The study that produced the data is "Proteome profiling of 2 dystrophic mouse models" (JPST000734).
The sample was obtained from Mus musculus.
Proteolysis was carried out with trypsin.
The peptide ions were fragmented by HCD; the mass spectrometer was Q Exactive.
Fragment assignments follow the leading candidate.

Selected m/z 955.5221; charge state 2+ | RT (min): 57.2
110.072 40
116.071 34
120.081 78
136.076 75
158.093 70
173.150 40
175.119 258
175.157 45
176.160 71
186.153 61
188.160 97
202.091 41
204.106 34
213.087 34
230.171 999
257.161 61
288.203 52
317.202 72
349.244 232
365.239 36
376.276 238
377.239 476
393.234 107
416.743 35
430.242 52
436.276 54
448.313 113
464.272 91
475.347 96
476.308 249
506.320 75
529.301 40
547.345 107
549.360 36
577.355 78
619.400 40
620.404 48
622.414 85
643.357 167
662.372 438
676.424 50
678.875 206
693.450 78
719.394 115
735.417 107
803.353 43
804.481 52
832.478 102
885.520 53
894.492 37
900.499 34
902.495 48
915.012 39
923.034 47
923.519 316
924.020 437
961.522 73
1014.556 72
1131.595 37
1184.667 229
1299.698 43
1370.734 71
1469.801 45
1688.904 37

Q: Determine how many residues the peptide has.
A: It has 15 residues.

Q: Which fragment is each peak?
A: whole tag at 230.171; b(1) at 377.239; b(4) at 662.372; prec-CH4SO²⁺ isotope at 924.020; prec-CH4SO²⁺ at 923.519; y(1) at 175.119; b(2) at 476.308; a(1) at 349.244; y(11)-CH4SO at 1184.667; b(5) at 719.394; a(2) at 448.313; b(3) at 547.345; b(6) at 832.478; immonium F at 120.081; b(7) at 961.522; y(9)-CH4SO at 1014.556; y(13)-CH4SO at 1370.734; y(1)-NH3 at 158.093; y(2)-NH3 at 257.161; y(8)-CH4SO at 885.520; a(6) at 804.481; y(14)-CH4SO at 1469.801; y(12)-CH4SO at 1299.698; b(9)-H2O at 1131.595

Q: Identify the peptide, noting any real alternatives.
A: [+229.1629]-FVAN[+0.9840]GIETSIQM[+15.9949]VVR (99%)

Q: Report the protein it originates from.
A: Obscurin (Obscn, A2AAJ9), residues 682 to 696.

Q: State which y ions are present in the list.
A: y1.

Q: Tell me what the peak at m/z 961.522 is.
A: m/z 961.522 is labelled b(7), which refers to the first 7 residues (FVANGIE), charge 1+.

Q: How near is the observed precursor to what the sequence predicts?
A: That is an error of +6.0 ppm, since the calculated m/z is 955.5164.